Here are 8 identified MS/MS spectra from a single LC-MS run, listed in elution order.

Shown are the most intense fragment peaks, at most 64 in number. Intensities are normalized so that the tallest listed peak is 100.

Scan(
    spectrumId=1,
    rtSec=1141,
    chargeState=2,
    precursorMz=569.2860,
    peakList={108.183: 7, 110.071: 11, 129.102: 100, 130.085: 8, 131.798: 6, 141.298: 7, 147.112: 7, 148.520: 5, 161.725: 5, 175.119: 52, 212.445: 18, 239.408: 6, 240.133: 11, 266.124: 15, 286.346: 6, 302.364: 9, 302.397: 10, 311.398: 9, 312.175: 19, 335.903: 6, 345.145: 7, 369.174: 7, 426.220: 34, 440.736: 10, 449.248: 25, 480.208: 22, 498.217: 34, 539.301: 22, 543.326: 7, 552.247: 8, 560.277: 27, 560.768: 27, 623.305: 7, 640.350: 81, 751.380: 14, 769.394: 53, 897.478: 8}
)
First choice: [Gln->pyro-Glu]-QEKETLNHR
Probability correct: 99%
Alternative assignments: -
Formula: C47H76N16O17; Monoisotopic mass: 1136.5574 Da; Mass error: +0.0 ppm; Explained intensity: 63%; Protein's organism: Mus musculus; Measured neutral mass: 1136.557 Da
Matched peaks: 175.119 [y1], 312.175 [y2], 426.220 [y3], 539.301 [y4], 640.350 [y5], 769.394 [y6], 897.478 [y7], 449.248 [y7²⁺], 369.174 [b3], 498.217 [b4], 751.380 [y6-H2O], 440.736 [y7-NH3²⁺], 480.208 [b4-H2O], 560.277 [precursor-H2O²⁺], 560.768 [precursor-NH3²⁺], 110.071 [imm. H]

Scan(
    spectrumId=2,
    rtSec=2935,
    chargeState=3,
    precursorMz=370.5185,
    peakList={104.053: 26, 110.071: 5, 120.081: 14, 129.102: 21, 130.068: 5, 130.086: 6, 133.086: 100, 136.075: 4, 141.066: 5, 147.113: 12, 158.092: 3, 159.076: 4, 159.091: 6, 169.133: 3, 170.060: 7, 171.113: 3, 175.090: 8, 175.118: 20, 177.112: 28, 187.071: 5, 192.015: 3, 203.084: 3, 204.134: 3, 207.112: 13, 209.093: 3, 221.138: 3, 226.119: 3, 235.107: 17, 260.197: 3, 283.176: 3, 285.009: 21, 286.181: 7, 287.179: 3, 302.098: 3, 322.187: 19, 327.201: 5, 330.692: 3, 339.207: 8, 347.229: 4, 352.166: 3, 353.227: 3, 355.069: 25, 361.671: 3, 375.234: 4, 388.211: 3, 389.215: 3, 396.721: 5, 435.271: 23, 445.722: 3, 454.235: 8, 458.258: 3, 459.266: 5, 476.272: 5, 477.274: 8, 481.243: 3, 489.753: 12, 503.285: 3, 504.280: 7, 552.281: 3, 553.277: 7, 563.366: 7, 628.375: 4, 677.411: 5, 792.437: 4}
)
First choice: MADDNKLFR
Probability correct: 99%
Alternative assignments: -
Formula: C47H76N14O15S; Monoisotopic mass: 1108.5335 Da; Mass error: +0.1 ppm; Explained intensity: 32%; Measured neutral mass: 1108.534 Da
Matched peaks: 175.118 [y1], 322.187 [y2], 435.271 [y3], 563.366 [y4], 677.411 [y5], 339.207 [y5²⁺], 792.437 [y6], 396.721 [y6²⁺], 454.235 [y7²⁺], 489.753 [y8²⁺], 203.084 [b2], 158.092 [y1-NH3], 330.692 [y5-NH3²⁺], 388.211 [y6-NH3²⁺], 445.722 [y7-NH3²⁺], 481.243 [y8-NH3²⁺], 175.090 [a2], 302.098 [int ADD], 104.053 [imm. M], 120.081 [imm. F]

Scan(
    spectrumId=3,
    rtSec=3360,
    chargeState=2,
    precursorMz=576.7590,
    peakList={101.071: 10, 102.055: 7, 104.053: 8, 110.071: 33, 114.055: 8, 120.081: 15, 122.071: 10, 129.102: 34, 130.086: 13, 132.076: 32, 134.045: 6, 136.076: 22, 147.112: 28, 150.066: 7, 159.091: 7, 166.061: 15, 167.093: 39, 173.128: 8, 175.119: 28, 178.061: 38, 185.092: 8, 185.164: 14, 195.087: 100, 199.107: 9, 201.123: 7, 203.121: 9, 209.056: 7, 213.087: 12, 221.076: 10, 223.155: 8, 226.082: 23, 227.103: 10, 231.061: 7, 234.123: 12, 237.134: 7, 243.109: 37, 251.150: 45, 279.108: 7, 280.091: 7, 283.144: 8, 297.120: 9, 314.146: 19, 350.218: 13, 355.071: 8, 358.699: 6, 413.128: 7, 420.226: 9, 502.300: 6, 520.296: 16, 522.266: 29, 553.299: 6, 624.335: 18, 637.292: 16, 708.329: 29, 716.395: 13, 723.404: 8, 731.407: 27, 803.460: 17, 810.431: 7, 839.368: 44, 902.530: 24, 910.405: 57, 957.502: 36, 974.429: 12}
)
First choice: NQAMADAFER
Probability correct: 99%
Alternative assignments: -
Formula: C47H73N15O17S; Monoisotopic mass: 1151.5030 Da; Mass error: +0.4 ppm; Explained intensity: 29%; Measured neutral mass: 1151.503 Da
Matched peaks: 175.119 [y1], 522.266 [y4], 637.292 [y5], 708.329 [y6], 839.368 [y7], 910.405 [y8], 243.109 [b2], 314.146 [b3], 226.082 [b2-NH3], 297.120 [b3-NH3], 101.071 [imm. Q], 102.055 [imm. E], 104.053 [imm. M], 120.081 [imm. F]

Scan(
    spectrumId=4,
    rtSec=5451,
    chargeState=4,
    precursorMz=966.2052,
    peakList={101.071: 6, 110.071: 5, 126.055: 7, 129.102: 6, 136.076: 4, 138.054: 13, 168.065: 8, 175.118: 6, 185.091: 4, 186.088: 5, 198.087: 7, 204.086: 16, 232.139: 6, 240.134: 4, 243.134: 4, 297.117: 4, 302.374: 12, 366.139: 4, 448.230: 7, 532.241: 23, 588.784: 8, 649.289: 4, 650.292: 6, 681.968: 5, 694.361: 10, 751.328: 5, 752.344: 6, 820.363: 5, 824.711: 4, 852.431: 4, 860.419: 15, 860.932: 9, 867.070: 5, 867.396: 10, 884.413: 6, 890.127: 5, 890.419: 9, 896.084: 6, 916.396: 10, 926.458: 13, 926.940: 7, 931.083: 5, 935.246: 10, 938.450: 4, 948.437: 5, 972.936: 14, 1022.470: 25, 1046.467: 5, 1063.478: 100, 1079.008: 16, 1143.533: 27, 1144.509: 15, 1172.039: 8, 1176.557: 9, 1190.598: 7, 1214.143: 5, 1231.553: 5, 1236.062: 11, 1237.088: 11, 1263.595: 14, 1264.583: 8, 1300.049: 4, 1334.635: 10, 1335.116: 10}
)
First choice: MPMHSHVQAPDAREEDIVLEGQQSLPSQTSDWSR
Probability correct: 99%
Alternative assignments: -
Formula: C162H253N49O57S2; Monoisotopic mass: 3860.7846 Da; Mass error: +1.8 ppm; Explained intensity: 59%; Protein's organism: Mus musculus; Measured neutral mass: 3860.792 Da
Matched peaks: 175.118 [y1], 448.230 [y3], 650.292 [y5], 751.328 [y6], 1063.478 [y9], 532.241 [y9²⁺], 1176.557 [y10], 588.784 [y10²⁺], 1263.595 [y11], 820.363 [b7], 1231.553 [b11], 916.396 [b16²⁺], 972.936 [b17²⁺], 1022.470 [b18²⁺], 1079.008 [b19²⁺], 1143.533 [b20²⁺], 1172.039 [b21²⁺], 1236.062 [b22²⁺], 867.070 [b23³⁺], 896.084 [b24³⁺], 1046.467 [y9-NH3], 1334.635 [b24-H2O²⁺], 1335.116 [b24-NH3²⁺], 185.091 [int PS], 186.088 [int GQ], 243.134 [int LE], 101.071 [imm. Q], 110.071 [imm. H], 867.396 [b23³⁺ M+1], 1264.583 [y11 M+1]

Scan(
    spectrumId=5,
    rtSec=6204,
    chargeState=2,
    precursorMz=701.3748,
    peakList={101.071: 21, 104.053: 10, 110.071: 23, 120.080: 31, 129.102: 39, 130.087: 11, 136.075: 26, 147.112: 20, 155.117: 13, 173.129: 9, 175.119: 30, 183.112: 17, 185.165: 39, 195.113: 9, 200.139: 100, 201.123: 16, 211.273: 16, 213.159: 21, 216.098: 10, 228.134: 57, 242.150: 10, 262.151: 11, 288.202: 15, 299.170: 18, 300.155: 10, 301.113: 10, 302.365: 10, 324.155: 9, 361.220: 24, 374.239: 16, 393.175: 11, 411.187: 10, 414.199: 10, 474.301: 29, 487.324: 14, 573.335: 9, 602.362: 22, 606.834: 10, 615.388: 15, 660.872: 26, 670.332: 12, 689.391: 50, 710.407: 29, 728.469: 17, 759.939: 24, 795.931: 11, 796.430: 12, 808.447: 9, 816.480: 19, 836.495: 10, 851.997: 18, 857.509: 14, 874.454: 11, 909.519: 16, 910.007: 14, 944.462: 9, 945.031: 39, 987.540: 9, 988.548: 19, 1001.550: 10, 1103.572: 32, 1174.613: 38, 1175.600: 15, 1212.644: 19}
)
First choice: NLADMEIQLGAVK
Probability correct: 99%
Alternative assignments: -
Formula: C60H104N16O20S; Monoisotopic mass: 1400.7334 Da; Mass error: +1.2 ppm; Explained intensity: 39%; Measured neutral mass: 1400.735 Da
Matched peaks: 147.112 [y1], 374.239 [y4], 487.324 [y5], 615.388 [y6], 728.469 [y7], 857.509 [y8], 988.548 [y9], 1103.572 [y10], 1174.613 [y11], 228.134 [b2], 299.170 [b3], 414.199 [b4], 129.102 [y1-H2O], 130.087 [y1-NH3], 200.139 [a2], 242.150 [int LGA], 300.155 [int LAD], 101.071 [imm. Q], 104.053 [imm. M], 1175.600 [y11 M+1]
Further peaks fit a co-eluting peptide: KKPDPLEIGYQAHLPPESLSQLVSR/4 at m/z 701.39, with 175.119 [y1], 262.151 [y2], 361.220 [y3], 474.301 [y4], 602.362 [y5], 689.391 [y6], 808.447 [b7], 1212.644 [y11]

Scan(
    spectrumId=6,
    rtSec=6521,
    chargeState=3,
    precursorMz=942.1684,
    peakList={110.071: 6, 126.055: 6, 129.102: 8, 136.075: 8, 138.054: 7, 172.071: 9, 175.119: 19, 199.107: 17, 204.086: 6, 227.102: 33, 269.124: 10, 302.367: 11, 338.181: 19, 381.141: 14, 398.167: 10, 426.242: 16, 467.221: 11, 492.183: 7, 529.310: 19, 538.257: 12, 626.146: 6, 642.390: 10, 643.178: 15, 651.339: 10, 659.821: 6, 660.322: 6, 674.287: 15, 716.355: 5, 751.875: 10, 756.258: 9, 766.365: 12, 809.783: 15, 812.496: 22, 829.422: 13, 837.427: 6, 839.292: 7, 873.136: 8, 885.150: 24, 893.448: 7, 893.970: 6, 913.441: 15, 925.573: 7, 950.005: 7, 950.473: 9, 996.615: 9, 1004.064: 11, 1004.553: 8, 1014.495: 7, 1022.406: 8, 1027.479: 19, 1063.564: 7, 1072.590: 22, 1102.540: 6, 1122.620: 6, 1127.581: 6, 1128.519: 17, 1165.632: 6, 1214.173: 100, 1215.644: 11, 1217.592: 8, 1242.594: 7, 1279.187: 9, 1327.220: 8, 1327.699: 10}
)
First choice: GNPEPSVHC[Carbamidomethyl]ARPEGGAVLALGLLGPVTR
Probability correct: 90%
Alternative assignments: -
Formula: C122H202N38O37S; Monoisotopic mass: 2823.4814 Da; Mass error: +0.7 ppm; Explained intensity: 41%; Protein's organism: Mus musculus; Measured neutral mass: 2823.483 Da
Matched peaks: 175.119 [y1], 529.310 [y5], 642.390 [y6], 812.496 [y8], 925.573 [y9], 996.615 [y10], 1004.064 [y20²⁺], 1072.590 [y21²⁺], 1165.632 [y23²⁺], 1214.173 [y24²⁺], 1327.220 [y26²⁺], 885.150 [y26³⁺], 172.071 [b2], 269.124 [b3], 398.167 [b4], 950.473 [b19²⁺], 381.141 [b4-NH3], 110.071 [imm. H], 1004.553 [y20²⁺ M+1]

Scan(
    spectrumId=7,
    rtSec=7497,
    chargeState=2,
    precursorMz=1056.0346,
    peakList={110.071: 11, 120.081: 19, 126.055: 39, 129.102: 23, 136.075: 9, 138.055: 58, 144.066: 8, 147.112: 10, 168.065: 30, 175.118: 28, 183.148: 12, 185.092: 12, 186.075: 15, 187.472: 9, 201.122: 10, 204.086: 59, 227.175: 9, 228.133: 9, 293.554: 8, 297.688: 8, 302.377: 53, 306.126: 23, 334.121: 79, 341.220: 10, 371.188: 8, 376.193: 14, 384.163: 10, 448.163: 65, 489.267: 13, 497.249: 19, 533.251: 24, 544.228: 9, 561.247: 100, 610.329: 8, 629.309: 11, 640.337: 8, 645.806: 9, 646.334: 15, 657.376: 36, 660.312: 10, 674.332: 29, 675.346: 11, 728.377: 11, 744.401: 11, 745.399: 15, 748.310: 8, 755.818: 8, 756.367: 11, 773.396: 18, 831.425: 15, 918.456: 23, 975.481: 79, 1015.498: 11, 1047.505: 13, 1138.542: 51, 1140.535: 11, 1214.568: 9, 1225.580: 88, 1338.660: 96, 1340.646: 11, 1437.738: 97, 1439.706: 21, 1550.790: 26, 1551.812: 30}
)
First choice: M[Oxidation]WNLIVLSYGSSSPALSNR
Probability correct: 98%
Alternative assignments: -
Formula: C93H147N25O29S; Monoisotopic mass: 2110.0517 Da; Mass error: +1.4 ppm; Explained intensity: 69%; Measured neutral mass: 2110.055 Da
Matched peaks: 175.118 [y1], 376.193 [y3], 489.267 [y4], 657.376 [y6], 744.401 [y7], 831.425 [y8], 918.456 [y9], 975.481 [y10], 1138.542 [y11], 1225.580 [y12], 1338.660 [y13], 1437.738 [y14], 1550.790 [y15], 334.121 [b2], 448.163 [b3], 561.247 [b4], 674.332 [b5], 773.396 [b6], 640.337 [y6-NH3], 384.163 [b3-CH4SO], 497.249 [b4-CH4SO], 544.228 [b4-NH3], 610.329 [b5-CH4SO], 756.367 [b6-NH3], 306.126 [a2], 533.251 [a4], 646.334 [a5], 745.399 [a6], 1047.505 [precursor-NH3²⁺], 185.092 [int SP], 201.122 [int LS], 227.175 [int LI], 228.133 [int NL], 341.220 [int NLI], 136.075 [imm. Y], 675.346 [b5 M+1], 1551.812 [y15 M+1]

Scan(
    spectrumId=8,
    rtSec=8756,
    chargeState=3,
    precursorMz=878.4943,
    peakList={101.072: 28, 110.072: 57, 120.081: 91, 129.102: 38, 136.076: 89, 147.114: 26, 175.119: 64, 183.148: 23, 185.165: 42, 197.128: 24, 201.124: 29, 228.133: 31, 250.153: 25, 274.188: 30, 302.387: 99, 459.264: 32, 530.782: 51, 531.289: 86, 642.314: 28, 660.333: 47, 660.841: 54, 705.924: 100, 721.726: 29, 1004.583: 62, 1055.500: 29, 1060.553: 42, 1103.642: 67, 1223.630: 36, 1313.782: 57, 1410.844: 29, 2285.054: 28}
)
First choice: VLLHLTMHDYPPLVSGALQLLFR
Probability correct: 90%
Alternative assignments: -
Formula: C124H197N31O30S; Monoisotopic mass: 2632.4563 Da; Mass error: +1.8 ppm; Explained intensity: 59%; Measured neutral mass: 2632.461 Da
Matched peaks: 175.119 [y1], 1004.583 [y9], 1103.642 [y10], 1313.782 [y12], 1410.844 [y13], 705.924 [y13²⁺], 1060.553 [b9], 530.782 [b9²⁺], 1223.630 [b10], 660.841 [b11²⁺], 185.165 [a2], 101.072 [imm. Q], 110.072 [imm. H], 120.081 [imm. F], 136.076 [imm. Y]

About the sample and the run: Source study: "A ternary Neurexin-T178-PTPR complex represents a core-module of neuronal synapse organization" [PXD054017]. Species in the dataset: Mus musculus and Rattus norvegicus. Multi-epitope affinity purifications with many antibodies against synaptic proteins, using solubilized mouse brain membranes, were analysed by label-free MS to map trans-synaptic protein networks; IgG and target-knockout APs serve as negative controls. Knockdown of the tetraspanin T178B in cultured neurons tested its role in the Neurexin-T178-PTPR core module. Sample conditions: material: brain membrane fraction; treatment: none (input membranes); method: Q Exactive HF-X, HCD top25. Peptides were produced with trypsin as the protease. The peptide ions were fragmented by HCD.